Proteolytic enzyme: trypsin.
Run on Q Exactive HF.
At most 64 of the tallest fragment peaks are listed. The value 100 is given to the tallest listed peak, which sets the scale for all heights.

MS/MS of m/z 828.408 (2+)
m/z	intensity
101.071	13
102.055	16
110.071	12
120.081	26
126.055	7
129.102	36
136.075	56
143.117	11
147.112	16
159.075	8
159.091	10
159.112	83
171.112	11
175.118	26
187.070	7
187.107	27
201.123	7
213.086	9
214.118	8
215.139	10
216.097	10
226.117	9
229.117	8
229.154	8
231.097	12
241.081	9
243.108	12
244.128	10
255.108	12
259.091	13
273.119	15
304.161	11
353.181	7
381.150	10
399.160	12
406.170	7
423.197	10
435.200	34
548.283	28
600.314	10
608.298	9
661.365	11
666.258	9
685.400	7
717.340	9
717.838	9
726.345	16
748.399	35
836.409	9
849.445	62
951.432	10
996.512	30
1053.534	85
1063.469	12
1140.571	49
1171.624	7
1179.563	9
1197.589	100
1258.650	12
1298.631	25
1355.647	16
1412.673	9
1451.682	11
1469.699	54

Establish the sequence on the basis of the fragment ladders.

Precursor m/z 828.408, charge 2+, neutral mass 1654.801 Da.

y ladder, starting at 19.018 for water plus a proton, read from the C-terminus:
y1 175.118: +156.100 = R
y2 304.161: +129.043 = E
y3 435.200: +131.039 = M
y4 548.283: +113.083 = L/I
y5 661.365: +113.082 = L/I
y6 748.399: +87.034 = S
y7 849.445: +101.046 = T
y8 996.512: +147.067 = F
y9 1053.534: +57.022 = G
y10 1140.571: +87.037 = S
y11 1197.589: +57.018 = G
y12 1298.631: +101.042 = T
y13 1355.647: +57.016 = G
y14 1412.673: +57.026 = G
y15 1469.699: +57.026 = G
From the last y ion up to MH+: 186.11 = tentatively S + V, order unknown

b series read N-terminus first; origin at a proton (1.007):
b2 187.107: +186.100 = tentatively S + V, order unknown
b3 244.128: +57.021 = G

Partial sequence: <gap 186.100>GGGTGSGFTSLLMER. L stands for leucine or isoleucine, which have the same mass.

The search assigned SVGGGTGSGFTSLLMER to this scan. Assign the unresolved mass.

186.100: SV, 186.100 by calculation
Calculated mass 1654.798 Da; observed 1654.801 Da.

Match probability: 0.99
Annotation: 102.055: imm E | 120.081: imm F | 159.075: int GT | 159.112: a2 | 175.118: y1 | 187.107: b2 | 201.123: int SL | 214.118: int VGG | 216.097: int GGT | 226.117: b3-H2O | 244.128: b3 | 273.119: int GGGT | 304.161: y2 | 435.200: y3 | 548.283: y4 | 661.365: y5 | 726.345: y15-H2O²⁺ | 748.399: y6 | 849.445: y7 | 996.512: y8 | 1053.534: y9 | 1140.571: y10 | 1197.589: y11 | 1298.631: y12 | 1355.647: y13 | 1412.673: y14 | 1451.682: y15-H2O | 1469.699: y15